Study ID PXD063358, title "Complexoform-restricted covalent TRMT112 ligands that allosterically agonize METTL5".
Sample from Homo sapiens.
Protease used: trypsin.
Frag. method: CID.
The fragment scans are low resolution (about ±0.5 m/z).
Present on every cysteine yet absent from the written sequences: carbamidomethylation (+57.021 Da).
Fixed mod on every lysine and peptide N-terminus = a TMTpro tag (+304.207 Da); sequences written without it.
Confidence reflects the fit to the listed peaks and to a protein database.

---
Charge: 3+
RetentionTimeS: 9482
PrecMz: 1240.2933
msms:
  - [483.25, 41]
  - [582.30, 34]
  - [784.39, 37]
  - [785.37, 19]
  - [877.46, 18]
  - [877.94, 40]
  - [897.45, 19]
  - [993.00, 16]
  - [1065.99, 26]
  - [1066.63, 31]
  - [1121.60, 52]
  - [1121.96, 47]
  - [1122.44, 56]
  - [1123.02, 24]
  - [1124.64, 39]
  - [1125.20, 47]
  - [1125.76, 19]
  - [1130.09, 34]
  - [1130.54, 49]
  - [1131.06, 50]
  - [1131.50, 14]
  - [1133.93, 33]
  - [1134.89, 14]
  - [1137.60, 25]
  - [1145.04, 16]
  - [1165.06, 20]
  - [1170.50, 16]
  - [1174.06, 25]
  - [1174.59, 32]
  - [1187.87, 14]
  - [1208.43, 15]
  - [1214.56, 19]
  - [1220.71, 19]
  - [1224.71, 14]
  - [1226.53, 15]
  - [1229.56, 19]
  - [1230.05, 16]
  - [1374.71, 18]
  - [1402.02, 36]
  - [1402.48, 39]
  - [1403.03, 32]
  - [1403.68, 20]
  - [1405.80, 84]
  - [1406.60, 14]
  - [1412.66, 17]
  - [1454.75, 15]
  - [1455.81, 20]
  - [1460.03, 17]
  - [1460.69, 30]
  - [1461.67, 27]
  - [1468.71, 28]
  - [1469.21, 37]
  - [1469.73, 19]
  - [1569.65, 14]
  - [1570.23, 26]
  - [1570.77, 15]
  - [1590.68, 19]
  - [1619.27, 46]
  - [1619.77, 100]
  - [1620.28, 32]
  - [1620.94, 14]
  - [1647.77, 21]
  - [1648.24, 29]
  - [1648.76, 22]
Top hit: ILHTLLASGEDALDFTQESEPSYISDVGPPGR
ID confidence: high
Calculated monoisotopic mass: 3717.8698 Da; Precursor mass error: -3.2 ppm; Share of listed intensity explained: 29%; Backbone bonds with an ion: 11 of 31; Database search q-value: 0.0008; Species: Homo sapiens; Observed mass: 3717.858 Da; Order not shown by the fragments: I1-A7, S8-D11, A12-D14, F15-Q17, E20-Y23, S25-D26, P29-R32
Labelled peaks: 483.25 y5; 582.30 y6; 784.39 y8; 897.45 y9; 1460.69 y14; 1066.63 b7; 1454.75 b11; 877.94 b14 2+; 1065.99 b17 2+; 1130.09 b18 2+; 1174.06 b19 2+; 1468.71 b24 2+; 1569.65 b26 2+; 1619.27 b27 2+; 1647.77 b28 2+; 1226.53 y12-H2O; 1165.06 b19-NH3 2+ or b19-H2O 2+; 785.37 y8 isotope; 1461.67 y14 isotope